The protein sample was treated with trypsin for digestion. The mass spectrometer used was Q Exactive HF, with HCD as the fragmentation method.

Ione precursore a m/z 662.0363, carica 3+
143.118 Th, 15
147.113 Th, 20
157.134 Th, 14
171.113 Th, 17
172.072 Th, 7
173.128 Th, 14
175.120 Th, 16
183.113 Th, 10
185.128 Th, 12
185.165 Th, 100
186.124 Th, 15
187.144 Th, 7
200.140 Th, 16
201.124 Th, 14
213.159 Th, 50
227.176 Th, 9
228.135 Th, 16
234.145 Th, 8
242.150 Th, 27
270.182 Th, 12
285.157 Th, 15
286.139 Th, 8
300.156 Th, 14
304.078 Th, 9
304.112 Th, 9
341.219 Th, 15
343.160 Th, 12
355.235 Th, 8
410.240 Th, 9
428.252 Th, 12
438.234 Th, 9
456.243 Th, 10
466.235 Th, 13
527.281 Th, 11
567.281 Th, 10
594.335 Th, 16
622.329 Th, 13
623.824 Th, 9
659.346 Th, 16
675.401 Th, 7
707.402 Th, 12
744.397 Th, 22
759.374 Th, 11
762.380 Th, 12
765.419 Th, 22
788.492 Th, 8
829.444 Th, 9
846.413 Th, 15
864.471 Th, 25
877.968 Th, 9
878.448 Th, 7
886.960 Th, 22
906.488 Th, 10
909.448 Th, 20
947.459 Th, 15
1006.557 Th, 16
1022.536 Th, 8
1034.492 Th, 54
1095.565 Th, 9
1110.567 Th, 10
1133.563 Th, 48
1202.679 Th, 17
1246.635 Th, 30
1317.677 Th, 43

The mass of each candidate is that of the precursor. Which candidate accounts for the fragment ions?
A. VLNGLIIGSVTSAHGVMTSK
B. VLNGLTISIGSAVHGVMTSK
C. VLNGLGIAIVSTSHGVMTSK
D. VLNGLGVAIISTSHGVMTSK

Candidate C: VLNGLGIAIVSTSHGVMTSK. Matching b and y ions: 8 for A, 8 for B, 17 for C and 11 for D.

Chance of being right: 99%
Fragment assignments: {"147.113": "y_1", "234.145": "y_2", "466.235": "y_4", "622.329": "y_6", "759.374": "y_7", "846.413": "y_8", "947.459": "y_9", "1034.492": "y_10", "1133.563": "y_11", "567.281": "y_11++", "1246.635": "y_12", "623.824": "y_12++", "1317.677": "y_13", "659.346": "y_13++", "744.397": "y_15++", "829.444": "y_17++", "213.159": "b_2", "877.968": "y_18-NH3++", "185.165": "a_2", "143.118": "GL-CO internal", "157.134": "IA-CO internal", "171.113": "GL internal", "172.072": "NG internal", "185.128": "IA internal", "200.140": "LN-CO internal", "228.135": "LN internal", "242.150": "GIA internal", "285.157": "LNG internal", "341.219": "GLGI internal", "355.235": "LGIA internal"}